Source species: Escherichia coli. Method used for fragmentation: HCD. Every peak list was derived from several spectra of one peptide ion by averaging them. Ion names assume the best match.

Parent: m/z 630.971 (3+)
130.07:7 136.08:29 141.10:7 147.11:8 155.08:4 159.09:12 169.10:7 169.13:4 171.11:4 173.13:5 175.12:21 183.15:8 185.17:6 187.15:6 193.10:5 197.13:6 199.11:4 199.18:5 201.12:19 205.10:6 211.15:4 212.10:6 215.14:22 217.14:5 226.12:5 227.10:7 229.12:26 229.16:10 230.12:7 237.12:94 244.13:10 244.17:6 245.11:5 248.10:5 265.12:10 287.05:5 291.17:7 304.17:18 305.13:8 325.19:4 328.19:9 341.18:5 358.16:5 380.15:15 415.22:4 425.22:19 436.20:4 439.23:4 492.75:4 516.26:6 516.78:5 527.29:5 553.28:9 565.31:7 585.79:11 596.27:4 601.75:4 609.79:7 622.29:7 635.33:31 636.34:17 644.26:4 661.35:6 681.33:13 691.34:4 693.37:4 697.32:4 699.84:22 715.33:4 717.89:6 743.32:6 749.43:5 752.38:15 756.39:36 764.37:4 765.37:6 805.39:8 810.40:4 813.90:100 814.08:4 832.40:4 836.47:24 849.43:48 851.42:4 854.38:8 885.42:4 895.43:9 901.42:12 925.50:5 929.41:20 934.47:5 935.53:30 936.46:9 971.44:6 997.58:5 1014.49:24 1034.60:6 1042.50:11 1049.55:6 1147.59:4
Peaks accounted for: 175.12 = y1+; 439.23 = y3+; 553.28 = y4+; 681.33 = y5+; 752.38 = y6+; 849.43 = y7+; 425.22 = y7++; 699.84 = y11++; 756.39 = y12++; 813.90 = y13++; 895.43 = y14++; 265.12 = b2+; 380.15 = b3+; 644.26 = b5+; 743.32 = b6+; 929.41 = b7+; 1042.50 = b8+; 832.40 = y7-NH3+; 691.34 = y11-NH3++; 805.39 = y13-NH3++; 237.12 = a2+; 715.33 = a6+; 901.42 = a7+; 1014.49 = a8+; 141.10 = int. PA-CO; 169.10 = int. PA; 183.15 = int. IP-CO; 201.12 = int. DL-CO; 211.15 = int. IP; 229.12 = int. DL; 136.08 = imm Y; 159.09 = imm W
What it could be: {"TYDLEVWIPAQNTYR plus a sodium ion in place of a proton (+21.982 Da), site not determined": 0.99}
Protein: Serine--tRNA ligase (serS, P0A8L1); Species: Escherichia coli